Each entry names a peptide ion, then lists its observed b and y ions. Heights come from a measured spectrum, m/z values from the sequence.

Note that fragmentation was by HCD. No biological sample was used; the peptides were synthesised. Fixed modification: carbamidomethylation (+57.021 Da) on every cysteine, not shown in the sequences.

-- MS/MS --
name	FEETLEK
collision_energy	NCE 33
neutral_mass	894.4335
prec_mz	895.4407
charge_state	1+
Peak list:
<147.113, 21> "y1"
<276.155, 41> "y2"
<277.118, 100> "b2"
<389.239, 46> "y3"
<406.161, 50> "b3"
<490.287, 49> "y4"
<507.209, 55> "b4"
<619.330, 33> "y5"
<620.293, 15> "b5"
<748.372, 10> "y6"
<749.335, 5> "b6"

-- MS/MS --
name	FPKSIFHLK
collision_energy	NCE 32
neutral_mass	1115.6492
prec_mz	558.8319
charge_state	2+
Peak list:
<147.113, 15> "y1"
<245.128, 12> "b2"
<260.197, 19> "y2"
<373.223, 8> "b3"
<397.256, 13> "y3"
<429.237, 25> "b7(2+)"
<436.771, 27> "y7(2+)"
<460.255, 1> "b4"
<485.298, 100> "y8(2+)"
<544.324, 13> "y4"
<573.340, 3> "b5"
<657.408, 11> "y5"
<720.408, 7> "b6"
<744.440, 71> "y6"
<857.467, 16> "b7"
<872.535, 48> "y7"
<969.588, 16> "y8"
<970.551, 9> "b8"

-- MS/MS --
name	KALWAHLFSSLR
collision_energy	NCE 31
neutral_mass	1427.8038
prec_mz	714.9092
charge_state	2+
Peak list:
<175.119, 27> "y1"
<200.139, 10> "b2"
<288.203, 6> "y2"
<313.223, 28> "b3"
<375.235, 4> "y3"
<430.243, 13> "y7(2+)"
<462.267, 15> "y4"
<465.761, 12> "y8(2+)"
<499.303, 21> "b4"
<558.801, 23> "y9(2+)"
<570.340, 24> "b5"
<609.336, 48> "y5"
<615.343, 52> "y10(2+)"
<650.862, 39> "y11(2+)"
<707.399, 14> "b6"
<722.420, 45> "y6"
<820.483, 13> "b7"
<859.478, 100> "y7"
<930.516, 94> "y8"
<967.551, 5> "b8"
<1116.595, 64> "y9"
<1141.615, 4> "b10"
<1229.679, 19> "y10"
<1254.699, 7> "b11"
<1300.716, 20> "y11"

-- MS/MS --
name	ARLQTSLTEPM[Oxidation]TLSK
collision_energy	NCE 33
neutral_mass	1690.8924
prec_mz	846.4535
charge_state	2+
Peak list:
<147.113, 11> "y1"
<228.146, 2> "b2"
<234.145, 33> "y2"
<347.229, 10> "y3"
<448.277, 10> "y4"
<469.288, 3> "b4"
<500.775, 2> "b9(2+)"
<549.301, 4> "b10(2+)"
<570.336, 3> "b5"
<595.312, 2> "y5"
<622.819, 3> "b11(2+)"
<657.368, 4> "b6"
<673.343, 3> "b12(2+)"
<692.365, 19> "y6"
<770.452, 12> "b7"
<821.407, 2> "y7"
<871.500, 13> "b8"
<922.455, 2> "y8"
<1000.542, 100> "b9"
<1097.595, 3> "b10"
<1122.571, 2> "y10"
<1223.619, 1> "y11"
<1244.630, 3> "b11"
<1345.678, 4> "b12"
<1458.762, 6> "b13"
<1464.761, 2> "y13"
<1545.794, 2> "b14"

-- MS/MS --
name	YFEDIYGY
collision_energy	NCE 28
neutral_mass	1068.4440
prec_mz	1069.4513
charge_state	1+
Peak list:
<182.081, 3> "y1"
<239.103, 3> "y2"
<311.139, 40> "b2"
<402.166, 12> "y3"
<440.182, 17> "b3"
<515.250, 2> "y4"
<555.209, 100> "b4"
<668.293, 25> "b5"
<831.356, 6> "b6"
<888.377, 4> "b7"

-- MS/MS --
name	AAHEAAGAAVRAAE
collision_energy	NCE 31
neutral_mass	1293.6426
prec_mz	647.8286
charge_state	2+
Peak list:
<280.140, 66> "b3"
<409.183, 49> "b4"
<446.236, 8> "y4"
<480.220, 38> "b5"
<503.265, 6> "b11(2+)"
<538.783, 6> "b12(2+)"
<545.304, 9> "y5"
<551.257, 28> "b6"
<574.302, 13> "b13(2+)"
<576.791, 98> "y12(2+)"
<608.279, 6> "b7"
<612.310, 10> "y13(2+)"
<616.341, 12> "y6"
<679.316, 5> "b8"
<687.378, 10> "y7"
<744.400, 61> "y8"
<815.437, 65> "y9"
<886.474, 100> "y10"
<1015.517, 73> "y11"

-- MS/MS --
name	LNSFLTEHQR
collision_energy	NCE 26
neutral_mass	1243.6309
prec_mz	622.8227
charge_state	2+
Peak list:
<175.119, 12> "y1"
<228.134, 44> "b2"
<303.178, 20> "y2"
<315.166, 24> "b3"
<392.209, 7> "y6(2+)"
<440.236, 29> "y3"
<462.235, 12> "b4"
<465.743, 14> "y7(2+)"
<509.259, 89> "y8(2+)"
<566.281, 66> "y9(2+)"
<569.279, 29> "y4"
<575.319, 3> "b5"
<670.327, 100> "y5"
<783.411, 82> "y6"
<930.479, 39> "y7"
<942.468, 11> "b8"
<1017.511, 86> "y8"
<1070.526, 6> "b9"
<1131.554, 12> "y9"

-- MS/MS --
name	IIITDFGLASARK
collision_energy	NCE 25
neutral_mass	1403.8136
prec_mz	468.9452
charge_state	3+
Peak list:
<227.175, 16> "b2"
<425.251, 6> "y8(2+)"
<461.283, 4> "y4"
<482.764, 6> "y9(2+)"
<532.320, 8> "y5"
<533.288, 23> "y10(2+)"
<589.830, 100> "y11(2+)"
<645.404, 2> "y6"
<646.372, 16> "y12(2+)"
<702.426, 6> "y7"
<849.494, 3> "y8"
<964.521, 4> "y9"
<1065.569, 2> "y10"

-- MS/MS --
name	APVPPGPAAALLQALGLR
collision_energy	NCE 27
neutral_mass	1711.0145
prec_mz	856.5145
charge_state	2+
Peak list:
<169.097, 2> "b2"
<268.166, 1> "b3"
<365.218, 2> "b4"
<674.409, 2> "y14(2+)"
<722.935, 100> "y15(2+)"
<772.470, 3> "y16(2+)"
<1193.736, 2> "y12"
<1347.811, 6> "y14"
<1444.863, 4> "y15"

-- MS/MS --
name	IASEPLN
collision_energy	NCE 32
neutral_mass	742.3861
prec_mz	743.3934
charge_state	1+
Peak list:
<133.061, 6> "y1"
<185.128, 11> "b2"
<246.145, 14> "y2"
<272.160, 8> "b3"
<343.198, 100> "y3"
<401.203, 6> "b4"
<472.240, 2> "y4"
<498.256, 5> "b5"
<611.340, 2> "b6"

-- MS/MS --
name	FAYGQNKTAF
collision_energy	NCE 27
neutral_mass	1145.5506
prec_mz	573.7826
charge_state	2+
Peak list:
<166.086, 74> "y1"
<219.113, 86> "b2"
<237.123, 25> "y2"
<338.171, 3> "y3"
<354.687, 4> "y6(2+)"
<382.176, 13> "b3"
<405.201, 2> "b7(2+)"
<439.198, 5> "b4"
<455.725, 9> "b8(2+)"
<464.730, 46> "y8(2+)"
<466.266, 12> "y4"
<491.243, 6> "b9(2+)"
<500.248, 4> "y9(2+)"
<567.256, 5> "b5"
<580.309, 22> "y5"
<681.299, 3> "b6"
<708.367, 14> "y6"
<765.389, 82> "y7"
<809.394, 7> "b7"
<910.442, 28> "b8"
<928.452, 100> "y8"
<981.479, 37> "b9"
<999.489, 23> "y9"

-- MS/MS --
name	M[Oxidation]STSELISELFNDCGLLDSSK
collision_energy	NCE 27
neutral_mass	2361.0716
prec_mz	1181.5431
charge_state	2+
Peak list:
<147.113, 2> "y1"
<234.145, 6> "y2"
<235.075, 19> "b2"
<321.177, 20> "y3"
<336.122, 9> "b3"
<423.154, 4> "b4"
<436.204, 28> "y4"
<549.288, 26> "y5"
<552.197, 21> "b5"
<662.372, 6> "y6"
<665.281, 38> "b6"
<719.393, 13> "y7"
<778.365, 25> "b7"
<865.397, 8> "b8"
<879.424, 21> "y8"
<994.440, 32> "b9"
<1107.524, 10> "b10"
<1108.494, 48> "y10"
<1254.592, 5> "b11"
<1255.562, 64> "y11"
<1368.635, 42> "b12"
<1483.662, 3> "b13"
<1497.689, 22> "y13"
<1584.721, 100> "y14"
<1697.805, 32> "y15"
<1810.889, 14> "y16"
<1939.932, 4> "y17"

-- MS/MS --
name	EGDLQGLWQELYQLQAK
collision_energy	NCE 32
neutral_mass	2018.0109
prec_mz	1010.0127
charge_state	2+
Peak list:
<147.113, 19> "y1"
<187.071, 4> "b2"
<218.150, 42> "y2"
<302.098, 94> "b3"
<346.208, 40> "y3"
<415.182, 19> "b4"
<459.293, 63> "y4"
<543.241, 15> "b5"
<587.351, 49> "y5"
<600.262, 18> "b6"
<713.346, 18> "b7"
<750.414, 65> "y6"
<863.499, 39> "y7"
<899.426, 13> "b8"
<992.541, 53> "y8"
<1027.484, 4> "b9"
<1120.600, 50> "y9"
<1156.527, 6> "b10"
<1306.679, 100> "y10"
<1419.763, 13> "y11"
<1476.785, 72> "y12"
<1604.843, 11> "y13"